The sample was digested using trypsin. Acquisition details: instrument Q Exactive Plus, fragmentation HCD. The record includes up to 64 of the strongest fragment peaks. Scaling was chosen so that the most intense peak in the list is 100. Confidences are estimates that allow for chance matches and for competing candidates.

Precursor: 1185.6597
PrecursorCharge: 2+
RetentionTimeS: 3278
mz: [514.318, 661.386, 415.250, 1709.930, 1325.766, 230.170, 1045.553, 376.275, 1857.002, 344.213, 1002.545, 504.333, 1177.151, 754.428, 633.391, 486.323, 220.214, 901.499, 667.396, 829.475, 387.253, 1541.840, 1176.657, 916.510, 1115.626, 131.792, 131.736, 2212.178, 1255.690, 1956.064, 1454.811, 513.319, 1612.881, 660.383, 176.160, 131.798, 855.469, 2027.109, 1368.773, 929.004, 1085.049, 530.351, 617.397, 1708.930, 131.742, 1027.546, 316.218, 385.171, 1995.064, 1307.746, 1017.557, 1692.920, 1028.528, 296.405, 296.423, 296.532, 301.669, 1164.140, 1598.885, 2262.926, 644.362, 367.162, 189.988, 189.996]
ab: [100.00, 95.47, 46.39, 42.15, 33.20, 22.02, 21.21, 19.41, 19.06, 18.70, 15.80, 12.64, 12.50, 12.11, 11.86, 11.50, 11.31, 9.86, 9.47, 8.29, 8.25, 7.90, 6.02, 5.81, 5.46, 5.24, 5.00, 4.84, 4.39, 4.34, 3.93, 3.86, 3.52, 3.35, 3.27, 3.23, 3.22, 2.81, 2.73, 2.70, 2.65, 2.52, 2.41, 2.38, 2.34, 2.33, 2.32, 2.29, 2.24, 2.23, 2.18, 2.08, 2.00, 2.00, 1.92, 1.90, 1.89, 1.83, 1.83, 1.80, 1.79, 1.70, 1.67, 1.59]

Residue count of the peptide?
The peptide has 17 residues.

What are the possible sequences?
- [+229.1629]-NAVFPASEPLLTFSYQK[+229.1629] (0.99)

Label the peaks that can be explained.
whole tag = 230.170, a1 = 316.218, b1 = 344.213, y1 = 376.275, int PASE = 385.171, a2 = 387.253, b2 = 415.250, a3 = 486.323, y2 = 504.333, b3 = 514.318, a4 = 633.391, b4-NH3 = 644.362, b4 = 661.386, y3 = 667.396, y4 = 754.428, b6 = 829.475, y13²⁺ = 855.469, y5 = 901.499, b7 = 916.510, y14²⁺ = 929.004, y6 = 1002.545, a8 = 1017.557, b8-H2O = 1027.546, b8-NH3 = 1028.528, b8 = 1045.553, y7 = 1115.626, parent-H2O²⁺ = 1176.657, parent-NH3²⁺ = 1177.151, b10 = 1255.690, y9-H2O = 1307.746, y9 = 1325.766, b11 = 1368.773, y10 = 1454.811, y11 = 1541.840, b13-H2O = 1598.885, y12 = 1612.881, y13 = 1709.930, y14 = 1857.002, y15 = 1956.064, y16 = 2027.109

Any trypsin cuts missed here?
It has none.

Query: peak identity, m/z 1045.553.
m/z 1045.553 is labelled b8, which refers to the first 8 residues (NAVFPASE), charge 1+.